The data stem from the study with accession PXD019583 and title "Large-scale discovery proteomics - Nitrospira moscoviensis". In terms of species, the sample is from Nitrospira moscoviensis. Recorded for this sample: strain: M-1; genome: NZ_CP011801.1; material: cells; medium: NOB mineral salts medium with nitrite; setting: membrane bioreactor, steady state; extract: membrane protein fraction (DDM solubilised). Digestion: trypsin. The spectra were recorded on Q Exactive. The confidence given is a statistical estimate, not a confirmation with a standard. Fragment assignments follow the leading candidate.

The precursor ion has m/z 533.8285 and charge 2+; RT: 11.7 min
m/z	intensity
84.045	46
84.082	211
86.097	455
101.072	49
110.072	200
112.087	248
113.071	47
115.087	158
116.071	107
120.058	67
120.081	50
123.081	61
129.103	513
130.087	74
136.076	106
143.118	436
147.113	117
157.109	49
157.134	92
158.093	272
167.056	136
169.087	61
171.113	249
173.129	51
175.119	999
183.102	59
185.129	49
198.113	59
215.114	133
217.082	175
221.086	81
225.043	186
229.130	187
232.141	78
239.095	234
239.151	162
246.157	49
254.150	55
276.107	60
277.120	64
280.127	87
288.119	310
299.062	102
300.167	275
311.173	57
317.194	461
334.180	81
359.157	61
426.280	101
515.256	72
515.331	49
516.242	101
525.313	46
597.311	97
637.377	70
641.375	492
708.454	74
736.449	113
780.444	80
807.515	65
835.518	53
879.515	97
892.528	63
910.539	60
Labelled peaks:
- imm. L/I, 86.097
- imm. R-17, 112.087
- a2, 143.118
- y1-18, 157.109
- y1-17, 158.093
- b2, 171.113
- y1, 175.119
- y2-17, 215.114
- y2, 232.141
- int(PNV), 311.173
- b4, 426.280
- prec-17^2, 525.313
- b6, 637.377
- y6, 641.375
- a7, 708.454
- b7, 736.449
- y7-17, 780.444
- b8, 835.518
- y8-17, 879.515
ID: GIVRPNVVGR
How sure: 0.99
PTMs: none; Formula: C46H83N17O12; Error: +1.6 ppm; Backbone bonds with an ion: 6 of 9; From protein: Putative Surface antigen D15 (NITMOv2_0725, A0A0K2G862); Protein positions: 371-380; Observed mass: 1065.642 Da; Order not fixed by the main ion series: G1-I2, V3-R4, P5-N6